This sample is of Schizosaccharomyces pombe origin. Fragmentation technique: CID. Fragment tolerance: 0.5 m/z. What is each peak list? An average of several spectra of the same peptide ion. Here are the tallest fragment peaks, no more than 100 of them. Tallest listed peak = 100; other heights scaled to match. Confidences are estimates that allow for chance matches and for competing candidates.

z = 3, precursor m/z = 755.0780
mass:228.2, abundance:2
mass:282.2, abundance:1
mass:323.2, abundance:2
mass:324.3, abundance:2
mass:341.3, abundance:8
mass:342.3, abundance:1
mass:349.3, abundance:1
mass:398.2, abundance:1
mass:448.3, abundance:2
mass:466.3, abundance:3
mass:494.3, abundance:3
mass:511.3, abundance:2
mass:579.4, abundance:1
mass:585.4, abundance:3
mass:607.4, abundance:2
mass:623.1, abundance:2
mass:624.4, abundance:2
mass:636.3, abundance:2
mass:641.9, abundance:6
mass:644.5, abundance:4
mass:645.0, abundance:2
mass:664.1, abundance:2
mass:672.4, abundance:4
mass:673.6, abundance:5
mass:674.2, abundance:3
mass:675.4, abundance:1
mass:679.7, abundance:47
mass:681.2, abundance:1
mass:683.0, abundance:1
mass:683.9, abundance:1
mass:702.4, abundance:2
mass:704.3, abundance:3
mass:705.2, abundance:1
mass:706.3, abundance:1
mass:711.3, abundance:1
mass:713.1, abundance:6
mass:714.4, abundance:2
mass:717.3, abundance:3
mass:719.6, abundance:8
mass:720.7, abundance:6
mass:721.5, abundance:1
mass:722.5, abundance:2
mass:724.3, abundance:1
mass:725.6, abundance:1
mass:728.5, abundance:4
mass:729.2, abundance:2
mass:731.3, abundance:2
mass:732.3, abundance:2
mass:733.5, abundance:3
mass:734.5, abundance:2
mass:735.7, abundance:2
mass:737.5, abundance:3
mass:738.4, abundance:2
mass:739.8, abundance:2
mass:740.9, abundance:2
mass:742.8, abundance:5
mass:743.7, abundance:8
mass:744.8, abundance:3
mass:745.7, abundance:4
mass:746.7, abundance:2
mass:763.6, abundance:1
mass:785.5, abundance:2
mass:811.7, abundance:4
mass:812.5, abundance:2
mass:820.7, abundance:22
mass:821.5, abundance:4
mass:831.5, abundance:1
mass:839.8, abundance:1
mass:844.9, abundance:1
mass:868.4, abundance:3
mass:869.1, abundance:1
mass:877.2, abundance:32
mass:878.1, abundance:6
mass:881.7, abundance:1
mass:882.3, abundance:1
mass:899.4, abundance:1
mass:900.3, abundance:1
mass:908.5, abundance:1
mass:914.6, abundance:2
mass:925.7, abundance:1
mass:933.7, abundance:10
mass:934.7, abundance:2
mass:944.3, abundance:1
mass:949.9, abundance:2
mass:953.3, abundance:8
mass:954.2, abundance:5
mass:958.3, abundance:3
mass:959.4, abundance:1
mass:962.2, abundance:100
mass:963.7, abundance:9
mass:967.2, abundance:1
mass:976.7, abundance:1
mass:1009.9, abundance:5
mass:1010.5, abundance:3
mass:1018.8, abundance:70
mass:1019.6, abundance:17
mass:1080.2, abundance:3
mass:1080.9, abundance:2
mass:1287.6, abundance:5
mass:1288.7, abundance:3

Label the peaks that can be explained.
{"585.4": "y5", "672.4": "y6", "1287.6": "y11", "644.5": "y11^2", "713.1": "y12^2", "820.7": "y14^2", "877.2": "y15^2", "933.7": "y16^2", "962.2": "y17^2", "1018.8": "y18^2", "679.7": "y18^3", "341.3": "b3", "511.3": "b5", "953.3": "y17-18^2", "494.3": "b5-17", "1288.7": "y11 isotope"}

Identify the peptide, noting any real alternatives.
1. NLIGLINTHPYLELSHVSSR (0.99)